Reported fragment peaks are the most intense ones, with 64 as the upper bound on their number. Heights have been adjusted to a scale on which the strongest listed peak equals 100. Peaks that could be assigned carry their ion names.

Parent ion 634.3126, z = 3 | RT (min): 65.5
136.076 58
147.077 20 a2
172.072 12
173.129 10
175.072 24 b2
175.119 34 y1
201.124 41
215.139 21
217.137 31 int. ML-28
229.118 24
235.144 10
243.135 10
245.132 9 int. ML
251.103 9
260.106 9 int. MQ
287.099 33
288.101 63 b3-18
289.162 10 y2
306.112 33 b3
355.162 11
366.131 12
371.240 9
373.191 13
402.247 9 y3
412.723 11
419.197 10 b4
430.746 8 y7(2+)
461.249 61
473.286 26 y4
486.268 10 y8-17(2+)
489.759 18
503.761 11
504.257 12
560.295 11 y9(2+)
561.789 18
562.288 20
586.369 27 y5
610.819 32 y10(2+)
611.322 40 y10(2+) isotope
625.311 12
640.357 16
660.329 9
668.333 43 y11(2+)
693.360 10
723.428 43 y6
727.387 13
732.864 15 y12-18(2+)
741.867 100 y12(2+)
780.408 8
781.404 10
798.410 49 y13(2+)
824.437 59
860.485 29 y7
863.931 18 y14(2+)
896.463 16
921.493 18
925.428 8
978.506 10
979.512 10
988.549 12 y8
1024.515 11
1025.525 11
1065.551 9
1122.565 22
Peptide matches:
1) SSMLFDTMQHHLALNR	99%
Modified residues: none
Molecular formula: C81H129N25O24S2
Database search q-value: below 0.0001
Species: Mus musculus
Neutral mass: 1899.916 Da

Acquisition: Species sampled: Mus musculus. Conditions of this sample: material: brain tryptic digest; dose: 100 ng peptide injected. Digestion: trypsin. Acquisition: HCD on Q Exactive.